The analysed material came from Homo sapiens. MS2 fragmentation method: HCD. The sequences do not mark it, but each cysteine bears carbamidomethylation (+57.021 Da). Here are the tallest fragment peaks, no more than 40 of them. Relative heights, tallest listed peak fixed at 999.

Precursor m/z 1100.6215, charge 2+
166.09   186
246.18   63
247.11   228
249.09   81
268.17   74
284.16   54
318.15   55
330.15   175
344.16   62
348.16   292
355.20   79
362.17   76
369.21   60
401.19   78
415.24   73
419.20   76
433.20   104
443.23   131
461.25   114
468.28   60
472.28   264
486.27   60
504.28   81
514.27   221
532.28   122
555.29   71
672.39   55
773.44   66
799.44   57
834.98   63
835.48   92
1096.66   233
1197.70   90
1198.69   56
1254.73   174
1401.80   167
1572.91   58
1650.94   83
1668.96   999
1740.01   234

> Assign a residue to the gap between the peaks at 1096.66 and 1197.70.
The gap amounts to 101.04; the matching residue is threonine (T) at residue mass 101.05.

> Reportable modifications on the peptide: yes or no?
Yes: oxidation on M2.

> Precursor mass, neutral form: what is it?
The expression (m/z − 1.00728) × 2 evaluates to 2199.228 Da.

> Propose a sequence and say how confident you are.
VM(ox)TIAPGLFGTPLLTSLPEKV
Confidence: 99%

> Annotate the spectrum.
{"y2+": 246.18, "b2+": 247.11, "internal M(ox)T": 249.09, "internal PGL": 268.17, "b3-CH4SO+": 284.16, "b3-H2O+": 330.15, "internal M(ox)TI-H2O": 344.16, "b3+": 348.16, "internal PEK": 355.20, "internal M(ox)TI": 362.17, "internal GTPL": 369.21, "b4-H2O+": 443.23, "b4+": 461.25, "b5-CH4SO+": 468.28, "y4+": 472.28, "a5+": 504.28, "b5-H2O+": 514.27, "b5+": 532.28, "y6+": 672.39, "y7+": 773.44, "b8+": 799.44, "y16++": 834.98, "y16++ isotope": 835.48, "y10+": 1096.66, "y11+": 1197.70, "y12+": 1254.73, "y13+": 1401.80, "y16-H2O+": 1650.94, "y16+": 1668.96, "y17+": 1740.01}